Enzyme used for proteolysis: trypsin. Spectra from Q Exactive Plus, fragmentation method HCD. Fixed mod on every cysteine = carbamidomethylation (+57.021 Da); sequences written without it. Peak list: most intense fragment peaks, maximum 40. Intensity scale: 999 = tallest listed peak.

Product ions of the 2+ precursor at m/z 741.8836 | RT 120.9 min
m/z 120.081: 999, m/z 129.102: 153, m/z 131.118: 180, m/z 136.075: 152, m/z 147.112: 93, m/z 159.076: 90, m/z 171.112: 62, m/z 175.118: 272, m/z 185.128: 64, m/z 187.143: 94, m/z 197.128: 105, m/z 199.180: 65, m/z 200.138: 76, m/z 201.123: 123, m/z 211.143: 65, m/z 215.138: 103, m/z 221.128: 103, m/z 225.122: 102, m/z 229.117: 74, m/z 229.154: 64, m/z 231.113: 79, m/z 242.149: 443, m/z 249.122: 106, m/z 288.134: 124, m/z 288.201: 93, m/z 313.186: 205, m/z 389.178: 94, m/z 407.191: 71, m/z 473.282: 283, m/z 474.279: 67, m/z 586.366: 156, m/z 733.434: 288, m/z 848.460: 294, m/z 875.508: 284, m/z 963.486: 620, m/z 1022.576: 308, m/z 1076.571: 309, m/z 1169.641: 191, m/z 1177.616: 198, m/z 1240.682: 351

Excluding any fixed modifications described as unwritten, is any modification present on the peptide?
No, there is none to report.

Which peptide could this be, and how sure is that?
GTFTLDDFLGQLR [0.99]

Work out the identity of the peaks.
* 175.118 = y1
* 288.201 = y2
* 473.282 = y4
* 586.366 = y5
* 733.434 = y6
* 848.460 = y7
* 963.486 = y8
* 1076.571 = y9
* 1177.616 = y10
* 159.076 = b2
* 407.191 = b4
* 288.134 = b3-H2O
* 389.178 = b4-H2O
* 171.112 = internal-LG
* 187.143 = internal-TL-CO
* 197.128 = internal-TL-H2O
* 201.123 = internal-LD-CO
* 215.138 = internal-TL
* 221.128 = internal-TF-CO
* 229.117 = internal-LD
* 231.113 = internal-TF-H2O
* 242.149 = internal-QL
* 249.122 = internal-TF
* 120.081 = imm F